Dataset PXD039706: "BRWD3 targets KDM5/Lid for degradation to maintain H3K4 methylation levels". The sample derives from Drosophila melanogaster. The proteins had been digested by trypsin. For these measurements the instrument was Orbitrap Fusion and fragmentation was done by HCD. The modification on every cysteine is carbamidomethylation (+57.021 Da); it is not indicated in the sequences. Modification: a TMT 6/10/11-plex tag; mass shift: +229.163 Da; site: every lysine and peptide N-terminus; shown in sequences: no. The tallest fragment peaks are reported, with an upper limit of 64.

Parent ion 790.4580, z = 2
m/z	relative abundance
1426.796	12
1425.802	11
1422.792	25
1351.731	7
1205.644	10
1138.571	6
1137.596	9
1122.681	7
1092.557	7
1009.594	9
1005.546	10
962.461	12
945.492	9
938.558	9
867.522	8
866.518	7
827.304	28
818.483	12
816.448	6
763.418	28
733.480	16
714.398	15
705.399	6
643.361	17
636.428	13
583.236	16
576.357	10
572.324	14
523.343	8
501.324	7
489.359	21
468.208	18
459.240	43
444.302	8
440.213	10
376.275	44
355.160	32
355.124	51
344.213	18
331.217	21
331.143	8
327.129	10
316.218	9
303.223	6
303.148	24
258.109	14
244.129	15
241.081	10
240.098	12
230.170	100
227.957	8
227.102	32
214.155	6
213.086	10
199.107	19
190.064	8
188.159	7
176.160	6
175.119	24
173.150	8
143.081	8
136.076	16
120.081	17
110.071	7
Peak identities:
intact tag 230.17
y1 376.28
b2 459.24
y2 489.36
b1 344.21
immonium F 120.08
b4 643.36
b5 714.40
internal-AAT 244.13
b3 572.32
y3 636.43
a1 316.22
y5 866.52
Sequences that fit: {"NDLAATEFLK": "confident"}
Chemical formula: C66[13C]8H120N14[15N]2O21
Matched intensity: 33%
Backbone bonds with an ion: 8 of 9
Protein: Putative rRNA methyltransferase (dSpb1, Q9VXK5)
Location: 253-262
Order taken from the database: T6-E7